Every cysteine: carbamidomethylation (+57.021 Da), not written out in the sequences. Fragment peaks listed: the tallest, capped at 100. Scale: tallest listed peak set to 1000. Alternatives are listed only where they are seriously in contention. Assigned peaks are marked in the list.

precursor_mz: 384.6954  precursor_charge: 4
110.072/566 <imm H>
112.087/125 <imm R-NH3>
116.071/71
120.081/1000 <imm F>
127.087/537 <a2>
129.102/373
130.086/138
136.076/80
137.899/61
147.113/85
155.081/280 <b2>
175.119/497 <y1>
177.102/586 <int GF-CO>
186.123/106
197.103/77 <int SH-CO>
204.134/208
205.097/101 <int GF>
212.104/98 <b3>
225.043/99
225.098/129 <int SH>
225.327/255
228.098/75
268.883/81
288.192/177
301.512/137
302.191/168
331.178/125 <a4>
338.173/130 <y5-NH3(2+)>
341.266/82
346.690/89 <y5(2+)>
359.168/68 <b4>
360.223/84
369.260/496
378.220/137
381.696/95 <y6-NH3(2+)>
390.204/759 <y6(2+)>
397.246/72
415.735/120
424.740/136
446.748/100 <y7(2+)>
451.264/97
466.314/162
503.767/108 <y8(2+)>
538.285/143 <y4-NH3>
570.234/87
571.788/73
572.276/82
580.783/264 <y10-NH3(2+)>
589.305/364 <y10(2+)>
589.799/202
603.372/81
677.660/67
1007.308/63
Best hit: GPGFGNNISHSHRR - 0.99
Modifications: none
Monoisotopic mass: 1534.7502 Da
Error: +1.5 ppm
Intensity explained: 60%
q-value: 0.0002
Taxon: Streptomyces peucetius
Measured neutral mass: 1534.752 Da
Another precursor seems to contribute: RVLPHSTGVGK [z=3] - 147.11 y1, 204.13 y2, 360.22 y4, 369.26 b3, 466.31 b4, 603.37 b5

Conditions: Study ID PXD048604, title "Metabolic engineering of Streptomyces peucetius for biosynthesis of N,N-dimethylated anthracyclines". The material is from Streptomyces peucetius subsp. caesius. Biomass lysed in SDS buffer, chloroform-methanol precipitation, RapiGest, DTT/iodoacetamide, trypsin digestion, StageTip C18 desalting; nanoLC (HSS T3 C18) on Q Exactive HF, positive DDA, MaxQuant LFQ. Enzymatic digestion was performed using trypsin. Instrument: Q Exactive HF; fragmentation: HCD.